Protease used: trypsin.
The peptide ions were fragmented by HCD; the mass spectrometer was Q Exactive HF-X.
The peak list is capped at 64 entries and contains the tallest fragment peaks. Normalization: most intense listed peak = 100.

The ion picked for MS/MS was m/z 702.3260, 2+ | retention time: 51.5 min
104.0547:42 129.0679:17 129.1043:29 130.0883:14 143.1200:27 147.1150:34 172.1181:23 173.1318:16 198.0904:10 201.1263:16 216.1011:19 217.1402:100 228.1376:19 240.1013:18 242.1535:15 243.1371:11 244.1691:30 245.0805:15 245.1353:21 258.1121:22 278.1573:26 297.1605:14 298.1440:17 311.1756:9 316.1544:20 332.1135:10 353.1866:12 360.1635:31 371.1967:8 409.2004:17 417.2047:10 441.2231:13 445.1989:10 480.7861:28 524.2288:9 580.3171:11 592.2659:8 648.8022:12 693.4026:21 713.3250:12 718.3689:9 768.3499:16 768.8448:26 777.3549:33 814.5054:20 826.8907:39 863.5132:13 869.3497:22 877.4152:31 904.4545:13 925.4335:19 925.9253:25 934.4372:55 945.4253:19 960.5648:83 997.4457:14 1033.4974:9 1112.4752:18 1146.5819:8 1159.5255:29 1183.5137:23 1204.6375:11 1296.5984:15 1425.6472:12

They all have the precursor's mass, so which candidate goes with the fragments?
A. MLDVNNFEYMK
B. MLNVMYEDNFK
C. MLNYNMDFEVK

A fits best.

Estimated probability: 0.90
Labelled peaks:
m/z 147.1150: y1
m/z 278.1573: y2
m/z 441.2231: y3
m/z 945.4253: y7
m/z 1159.5255: y9
m/z 245.1353: b2
m/z 360.1635: b3
m/z 129.1043: y1-H2O
m/z 130.0883: y1-NH3
m/z 217.1402: a2
m/z 104.0547: immonium M
Likely also present: LSDEPGIIEIYR (2+), giving b2 201.1263, b3 316.1544, b4 445.1989, y4 580.3171, y5 693.4026, y7 863.5132, y8 960.5648, y10 1204.6375